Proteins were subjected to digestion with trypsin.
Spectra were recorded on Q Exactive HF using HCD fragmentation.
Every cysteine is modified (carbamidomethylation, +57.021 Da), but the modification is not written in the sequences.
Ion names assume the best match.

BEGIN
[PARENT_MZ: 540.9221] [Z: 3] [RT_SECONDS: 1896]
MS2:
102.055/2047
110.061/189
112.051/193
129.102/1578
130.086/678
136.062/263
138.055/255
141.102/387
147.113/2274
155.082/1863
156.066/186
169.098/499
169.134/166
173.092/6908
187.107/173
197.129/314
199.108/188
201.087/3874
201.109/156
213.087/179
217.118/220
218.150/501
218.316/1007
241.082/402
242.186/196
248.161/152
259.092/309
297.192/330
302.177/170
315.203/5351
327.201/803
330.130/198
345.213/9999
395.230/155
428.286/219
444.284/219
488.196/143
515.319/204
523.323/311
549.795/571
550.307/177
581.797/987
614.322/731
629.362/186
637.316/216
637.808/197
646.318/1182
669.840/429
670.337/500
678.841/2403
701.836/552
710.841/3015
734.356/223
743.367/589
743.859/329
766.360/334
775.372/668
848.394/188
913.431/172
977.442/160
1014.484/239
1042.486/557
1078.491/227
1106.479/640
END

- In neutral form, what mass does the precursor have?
  1619.744 Da, obtained as 3 × (m/z − 1.00728).

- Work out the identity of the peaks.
  y1 147.11 | y2 218.15 | y3 315.20 | y4 428.29 | y5 515.32 | y6 629.36 | y10²⁺ 581.80 | y11²⁺ 646.32 | y12²⁺ 710.84 | b2 201.09 | b3 330.13 | y1-H2O 129.10 | y1-NH3 130.09 | y3-H2O 297.19 | y10-CH4SO²⁺ 549.80 | y11-CH4SO²⁺ 614.32 | y11-H2O²⁺ 637.32 | y11-NH3²⁺ 637.81 | y12-CH4SO²⁺ 678.84 | y12-H2O²⁺ 701.84 | y13-H2O²⁺ 766.36 | a2 173.09 | internal PA-CO 141.10 | internal PA 169.10 | internal EE-H2O 241.08 | internal EE 259.09 | immonium E 102.06

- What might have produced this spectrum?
  #1 AEEETRM[+15.9949]ENSLPAK: firm

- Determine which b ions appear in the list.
  b2 and b3.